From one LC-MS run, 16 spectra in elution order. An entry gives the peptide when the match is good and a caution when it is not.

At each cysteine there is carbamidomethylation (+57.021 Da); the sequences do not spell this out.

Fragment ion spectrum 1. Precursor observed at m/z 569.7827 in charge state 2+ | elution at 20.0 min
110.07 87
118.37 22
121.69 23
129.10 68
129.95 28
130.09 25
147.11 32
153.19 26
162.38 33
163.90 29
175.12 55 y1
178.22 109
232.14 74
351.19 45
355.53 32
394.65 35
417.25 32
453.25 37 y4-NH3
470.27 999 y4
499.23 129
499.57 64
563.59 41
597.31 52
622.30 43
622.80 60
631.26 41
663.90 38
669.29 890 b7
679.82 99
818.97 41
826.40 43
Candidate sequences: {"AGPGDRDPPTR": "low"}

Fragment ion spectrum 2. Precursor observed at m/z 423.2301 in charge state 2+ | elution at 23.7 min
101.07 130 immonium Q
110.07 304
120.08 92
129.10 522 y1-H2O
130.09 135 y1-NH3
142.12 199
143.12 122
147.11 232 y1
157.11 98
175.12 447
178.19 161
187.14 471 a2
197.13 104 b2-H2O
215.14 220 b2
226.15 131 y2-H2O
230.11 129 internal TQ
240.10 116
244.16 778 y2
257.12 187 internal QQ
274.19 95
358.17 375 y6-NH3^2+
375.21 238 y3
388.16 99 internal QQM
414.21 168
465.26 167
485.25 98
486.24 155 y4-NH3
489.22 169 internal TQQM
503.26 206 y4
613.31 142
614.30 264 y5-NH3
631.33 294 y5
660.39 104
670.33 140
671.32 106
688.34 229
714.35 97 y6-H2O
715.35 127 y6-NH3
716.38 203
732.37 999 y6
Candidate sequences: {"ITQQMPK": "very high"}
Modified residues: none; Cleavages seen: 6 of 6; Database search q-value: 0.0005

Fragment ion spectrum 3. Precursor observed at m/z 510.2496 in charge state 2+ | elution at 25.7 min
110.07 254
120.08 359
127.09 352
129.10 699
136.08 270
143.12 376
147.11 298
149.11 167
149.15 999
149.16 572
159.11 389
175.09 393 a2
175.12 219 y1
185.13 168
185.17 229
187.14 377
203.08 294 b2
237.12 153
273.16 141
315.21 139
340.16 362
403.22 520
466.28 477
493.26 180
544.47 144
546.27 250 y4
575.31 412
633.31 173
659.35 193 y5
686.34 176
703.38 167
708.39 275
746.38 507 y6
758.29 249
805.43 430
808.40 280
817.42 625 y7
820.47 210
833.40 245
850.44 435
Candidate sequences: {"AMASLQNER": "very high"}
Modified residues: none; Cleavages seen: 5 of 8; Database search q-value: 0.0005

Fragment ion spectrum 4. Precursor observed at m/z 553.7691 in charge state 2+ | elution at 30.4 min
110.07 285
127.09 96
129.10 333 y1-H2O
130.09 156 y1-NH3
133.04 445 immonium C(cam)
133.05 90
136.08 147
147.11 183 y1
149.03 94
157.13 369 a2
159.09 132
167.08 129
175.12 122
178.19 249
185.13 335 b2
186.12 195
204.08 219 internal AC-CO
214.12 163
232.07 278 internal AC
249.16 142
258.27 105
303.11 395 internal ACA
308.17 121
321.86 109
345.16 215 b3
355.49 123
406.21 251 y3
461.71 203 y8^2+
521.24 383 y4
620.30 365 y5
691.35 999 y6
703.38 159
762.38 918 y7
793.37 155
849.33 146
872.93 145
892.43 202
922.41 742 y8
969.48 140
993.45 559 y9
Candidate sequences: {"IACAAVDCVK": "very high"}
Modified residues: only the fixed ones; Cleavages seen: 8 of 9; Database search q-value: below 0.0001

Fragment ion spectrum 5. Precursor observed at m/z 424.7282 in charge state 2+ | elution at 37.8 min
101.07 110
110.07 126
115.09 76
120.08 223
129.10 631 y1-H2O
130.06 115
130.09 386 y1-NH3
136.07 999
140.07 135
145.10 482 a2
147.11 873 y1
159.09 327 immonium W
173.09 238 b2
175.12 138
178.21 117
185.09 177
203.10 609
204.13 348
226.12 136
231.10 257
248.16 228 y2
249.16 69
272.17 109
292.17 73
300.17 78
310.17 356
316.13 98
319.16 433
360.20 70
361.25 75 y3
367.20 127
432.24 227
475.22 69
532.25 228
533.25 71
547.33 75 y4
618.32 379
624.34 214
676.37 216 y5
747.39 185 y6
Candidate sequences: {"TAEWLTK": "very high"}
Modified residues: none; Cleavages seen: 6 of 6; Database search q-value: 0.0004

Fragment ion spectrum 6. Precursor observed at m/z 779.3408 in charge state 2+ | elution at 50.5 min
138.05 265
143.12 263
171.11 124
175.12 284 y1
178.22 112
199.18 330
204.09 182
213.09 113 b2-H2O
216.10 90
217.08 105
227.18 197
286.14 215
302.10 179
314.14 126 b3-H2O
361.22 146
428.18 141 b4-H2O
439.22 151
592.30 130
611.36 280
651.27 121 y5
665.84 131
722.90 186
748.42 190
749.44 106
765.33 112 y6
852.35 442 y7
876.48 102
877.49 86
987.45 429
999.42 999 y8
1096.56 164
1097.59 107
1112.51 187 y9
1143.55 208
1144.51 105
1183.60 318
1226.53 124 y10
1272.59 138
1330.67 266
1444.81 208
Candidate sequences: {"ETTNIFSNCGCVR": "very high"}
Modified residues: only the fixed ones; Cleavages seen: 7 of 12; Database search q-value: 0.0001

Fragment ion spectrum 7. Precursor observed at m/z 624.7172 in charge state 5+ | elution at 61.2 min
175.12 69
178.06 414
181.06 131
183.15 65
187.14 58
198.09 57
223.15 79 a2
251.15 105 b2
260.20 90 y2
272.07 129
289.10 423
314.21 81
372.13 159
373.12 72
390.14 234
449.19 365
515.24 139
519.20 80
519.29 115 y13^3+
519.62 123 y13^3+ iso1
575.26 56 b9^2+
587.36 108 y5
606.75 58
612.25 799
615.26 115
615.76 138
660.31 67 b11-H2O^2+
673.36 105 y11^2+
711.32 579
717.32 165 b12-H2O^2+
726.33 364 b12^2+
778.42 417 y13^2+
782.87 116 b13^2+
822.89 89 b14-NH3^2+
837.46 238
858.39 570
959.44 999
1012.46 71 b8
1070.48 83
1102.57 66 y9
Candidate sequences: {"HLCTNTWVHSTNIPIDKEEEKPVMLK": "high"}
Modified residues: only the fixed ones; Cleavages seen: 9 of 25; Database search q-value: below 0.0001

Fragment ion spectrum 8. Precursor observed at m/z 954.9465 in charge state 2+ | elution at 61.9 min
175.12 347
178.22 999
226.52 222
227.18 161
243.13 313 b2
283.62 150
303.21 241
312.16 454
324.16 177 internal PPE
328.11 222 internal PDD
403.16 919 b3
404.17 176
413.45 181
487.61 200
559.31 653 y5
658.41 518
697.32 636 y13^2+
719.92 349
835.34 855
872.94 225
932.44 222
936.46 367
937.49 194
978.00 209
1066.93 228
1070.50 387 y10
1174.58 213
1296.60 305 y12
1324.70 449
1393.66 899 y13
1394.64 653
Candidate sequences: {"LECLPPEPSPDDPESVK": "high"}
Modified residues: only the fixed ones; Cleavages seen: 6 of 16; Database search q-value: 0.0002

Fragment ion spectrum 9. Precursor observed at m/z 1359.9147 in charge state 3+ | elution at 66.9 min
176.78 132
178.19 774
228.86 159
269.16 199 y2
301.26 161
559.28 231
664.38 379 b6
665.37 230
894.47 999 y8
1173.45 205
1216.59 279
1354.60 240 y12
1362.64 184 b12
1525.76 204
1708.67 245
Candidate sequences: {"LKDLGHPVEEEDELESGDQEDEDDESEDPGKDLDHI": "low"}

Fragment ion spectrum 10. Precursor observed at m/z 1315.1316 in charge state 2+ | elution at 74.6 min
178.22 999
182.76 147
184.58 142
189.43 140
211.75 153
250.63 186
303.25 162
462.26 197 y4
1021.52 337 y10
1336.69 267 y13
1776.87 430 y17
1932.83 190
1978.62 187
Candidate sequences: {"AFQASSSSSPETLTDVGTSSQVSSLR": "low"}

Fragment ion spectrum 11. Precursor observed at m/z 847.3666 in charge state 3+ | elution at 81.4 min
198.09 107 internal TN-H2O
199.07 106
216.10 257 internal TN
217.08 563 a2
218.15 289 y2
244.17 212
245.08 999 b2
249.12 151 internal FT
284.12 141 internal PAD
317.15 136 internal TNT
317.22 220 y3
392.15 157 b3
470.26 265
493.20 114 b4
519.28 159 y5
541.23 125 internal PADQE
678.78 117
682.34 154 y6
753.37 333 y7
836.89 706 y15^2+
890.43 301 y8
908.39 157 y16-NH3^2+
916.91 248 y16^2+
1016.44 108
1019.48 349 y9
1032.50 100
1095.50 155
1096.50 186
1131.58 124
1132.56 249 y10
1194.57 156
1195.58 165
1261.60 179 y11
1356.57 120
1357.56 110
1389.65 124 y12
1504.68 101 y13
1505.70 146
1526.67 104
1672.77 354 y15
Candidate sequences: {"DEFTNTCPADQEIEHAYSDVAK": "very high"}
Modified residues: only the fixed ones; Cleavages seen: 16 of 21; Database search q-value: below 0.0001

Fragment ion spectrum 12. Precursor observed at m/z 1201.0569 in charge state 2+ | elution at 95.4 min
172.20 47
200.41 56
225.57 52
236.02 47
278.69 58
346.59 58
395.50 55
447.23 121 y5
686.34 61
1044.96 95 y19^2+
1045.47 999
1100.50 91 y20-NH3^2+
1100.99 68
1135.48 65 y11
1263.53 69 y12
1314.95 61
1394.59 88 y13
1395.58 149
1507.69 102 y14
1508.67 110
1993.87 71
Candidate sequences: {"ALQPPCNLLMQSEEVEDSGGAR": "high"}
Modified residues: only the fixed ones; Cleavages seen: 6 of 21; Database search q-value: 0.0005

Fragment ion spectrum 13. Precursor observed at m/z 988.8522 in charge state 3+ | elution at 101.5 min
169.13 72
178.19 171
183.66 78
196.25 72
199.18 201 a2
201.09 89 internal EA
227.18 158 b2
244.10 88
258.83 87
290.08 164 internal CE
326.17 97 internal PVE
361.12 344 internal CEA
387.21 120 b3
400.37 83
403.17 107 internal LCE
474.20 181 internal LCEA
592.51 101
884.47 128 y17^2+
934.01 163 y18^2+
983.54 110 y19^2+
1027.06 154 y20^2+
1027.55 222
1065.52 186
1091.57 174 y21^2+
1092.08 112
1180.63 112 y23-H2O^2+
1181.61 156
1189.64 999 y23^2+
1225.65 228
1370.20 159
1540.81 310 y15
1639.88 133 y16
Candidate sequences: {"ILCEAPVESVVQVSGTVISRPAGQENPK": "high"}
Modified residues: only the fixed ones; Cleavages seen: 10 of 27; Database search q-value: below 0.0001

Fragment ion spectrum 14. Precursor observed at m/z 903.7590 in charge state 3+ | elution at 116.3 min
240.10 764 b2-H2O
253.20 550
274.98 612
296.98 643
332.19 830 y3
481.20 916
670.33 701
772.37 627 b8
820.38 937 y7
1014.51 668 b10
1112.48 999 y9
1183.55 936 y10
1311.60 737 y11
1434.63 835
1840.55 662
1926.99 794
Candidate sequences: {"EQTTGLAAELQQQQAEYEDLMGQK": "high"}
Modified residues: none; Cleavages seen: 7 of 23; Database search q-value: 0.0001

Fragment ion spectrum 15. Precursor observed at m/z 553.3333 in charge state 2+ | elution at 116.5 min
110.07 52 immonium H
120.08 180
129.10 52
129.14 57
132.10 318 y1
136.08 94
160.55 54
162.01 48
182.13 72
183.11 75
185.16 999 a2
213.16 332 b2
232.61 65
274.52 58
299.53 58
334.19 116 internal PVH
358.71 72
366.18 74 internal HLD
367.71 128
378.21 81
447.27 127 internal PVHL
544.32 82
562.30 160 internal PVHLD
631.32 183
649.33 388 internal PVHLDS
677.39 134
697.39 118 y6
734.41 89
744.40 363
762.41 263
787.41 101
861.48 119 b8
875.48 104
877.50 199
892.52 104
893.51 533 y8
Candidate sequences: {"LVPVHLDSIL": "high"}
Modified residues: none; Cleavages seen: 4 of 9; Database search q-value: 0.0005

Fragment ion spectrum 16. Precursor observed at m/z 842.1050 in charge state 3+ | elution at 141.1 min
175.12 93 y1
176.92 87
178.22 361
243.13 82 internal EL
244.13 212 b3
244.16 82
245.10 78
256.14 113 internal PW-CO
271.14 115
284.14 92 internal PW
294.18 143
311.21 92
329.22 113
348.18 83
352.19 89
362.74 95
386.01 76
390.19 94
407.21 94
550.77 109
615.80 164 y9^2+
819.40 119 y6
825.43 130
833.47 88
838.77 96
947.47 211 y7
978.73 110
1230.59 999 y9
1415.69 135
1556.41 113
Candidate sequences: {"SVGLPVAVQCVALPWQEELCLR": "low"}

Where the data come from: The sample derives from Homo sapiens. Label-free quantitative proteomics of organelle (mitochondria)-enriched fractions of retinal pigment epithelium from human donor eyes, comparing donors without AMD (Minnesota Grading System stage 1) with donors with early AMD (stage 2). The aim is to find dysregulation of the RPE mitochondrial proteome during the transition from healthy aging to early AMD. The proteins had been digested by trypsin. Spectra from Orbitrap Fusion Lumos.